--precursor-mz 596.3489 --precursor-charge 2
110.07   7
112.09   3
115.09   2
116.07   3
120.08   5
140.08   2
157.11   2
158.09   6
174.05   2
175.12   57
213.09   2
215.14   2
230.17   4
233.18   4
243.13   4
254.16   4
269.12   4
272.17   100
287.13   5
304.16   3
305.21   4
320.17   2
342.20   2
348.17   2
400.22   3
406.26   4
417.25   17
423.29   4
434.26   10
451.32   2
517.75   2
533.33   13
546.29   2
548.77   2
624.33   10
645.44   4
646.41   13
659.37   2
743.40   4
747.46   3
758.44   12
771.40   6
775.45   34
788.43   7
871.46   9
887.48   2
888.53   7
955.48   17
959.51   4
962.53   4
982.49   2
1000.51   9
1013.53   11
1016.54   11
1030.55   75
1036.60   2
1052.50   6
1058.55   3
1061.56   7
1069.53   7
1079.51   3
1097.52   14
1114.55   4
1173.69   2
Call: [+304.2071]-EVLELER - 99%
PTMs: a TMTpro tag on the N-terminus
Matched intensity: 35%
Cleavages seen: 6 of 6
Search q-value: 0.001
Organism: Mus musculus
Explained peaks: 112.09 -> R-NH3 immonium | 157.11 -> y1-H2O | 158.09 -> y1-NH3 | 175.12 -> y1 | 287.13 -> y2-NH3 | 304.16 -> y2 | 305.21 -> tag ion | 342.20 -> internal-VLE | 400.22 -> y3-NH3 | 406.26 -> a1 | 417.25 -> y3 | 434.26 -> b1 | 533.33 -> b2 | 546.29 -> y4 | 646.41 -> b3 | 659.37 -> y5 | 747.46 -> a4 | 758.44 -> y6 | 775.45 -> b4 | 888.53 -> b5

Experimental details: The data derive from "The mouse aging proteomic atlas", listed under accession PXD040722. Species sampled: Mus musculus. Conditions of this sample: strain: C57BL/6J; genotype: wild type; mixed in run: ages 6, 15, 24 and 30 months. Digestion of the proteins employed trypsin. Spectrometer: Orbitrap Fusion Lumos.